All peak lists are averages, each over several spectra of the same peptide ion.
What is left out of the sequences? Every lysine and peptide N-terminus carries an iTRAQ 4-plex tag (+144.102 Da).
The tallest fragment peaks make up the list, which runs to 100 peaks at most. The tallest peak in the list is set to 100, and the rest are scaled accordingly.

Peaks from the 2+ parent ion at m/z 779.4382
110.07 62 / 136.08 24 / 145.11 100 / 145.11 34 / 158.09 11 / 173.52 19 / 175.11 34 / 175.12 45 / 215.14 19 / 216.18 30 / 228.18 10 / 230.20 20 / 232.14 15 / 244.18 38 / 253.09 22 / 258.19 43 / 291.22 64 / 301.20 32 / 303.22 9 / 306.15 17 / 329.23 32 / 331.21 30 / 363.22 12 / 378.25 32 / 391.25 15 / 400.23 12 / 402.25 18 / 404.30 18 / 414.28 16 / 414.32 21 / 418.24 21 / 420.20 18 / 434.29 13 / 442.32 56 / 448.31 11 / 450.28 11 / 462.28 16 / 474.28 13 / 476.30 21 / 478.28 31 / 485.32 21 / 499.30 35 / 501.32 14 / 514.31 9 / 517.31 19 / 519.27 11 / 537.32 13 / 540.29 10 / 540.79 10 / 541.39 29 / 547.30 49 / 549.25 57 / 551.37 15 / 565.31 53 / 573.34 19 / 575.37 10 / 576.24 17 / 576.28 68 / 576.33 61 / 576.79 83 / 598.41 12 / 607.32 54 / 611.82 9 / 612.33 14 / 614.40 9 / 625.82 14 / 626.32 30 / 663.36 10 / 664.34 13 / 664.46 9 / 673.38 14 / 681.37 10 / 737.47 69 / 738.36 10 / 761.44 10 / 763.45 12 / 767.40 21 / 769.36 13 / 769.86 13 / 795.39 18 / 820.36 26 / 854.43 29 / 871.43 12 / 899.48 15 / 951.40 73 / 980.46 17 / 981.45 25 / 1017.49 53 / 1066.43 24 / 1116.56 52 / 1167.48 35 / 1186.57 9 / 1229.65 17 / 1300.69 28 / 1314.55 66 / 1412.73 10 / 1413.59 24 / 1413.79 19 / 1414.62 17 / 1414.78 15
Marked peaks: immonium H (110.07), immonium Y (136.08), cleaved tag (145.11), y1-NH3 (158.09), y1 (175.12), a1 (230.20), y2 (232.14), b1 (258.19), b2 (329.23), y4 (402.25), a3 (414.32), b3 (442.32), b4 (541.39), y7 (767.40), y8 (854.43), y9 (1017.49), y10 (1116.56), y11 (1229.65), y12 (1300.69)
Peptide: LAIVYSPMHGIGR
Confidence in the match: very strong, 99%
Modifications: only the fixed ones

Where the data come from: The sample derives from Plasmodium falciparum. Fragment ions were generated by HCD.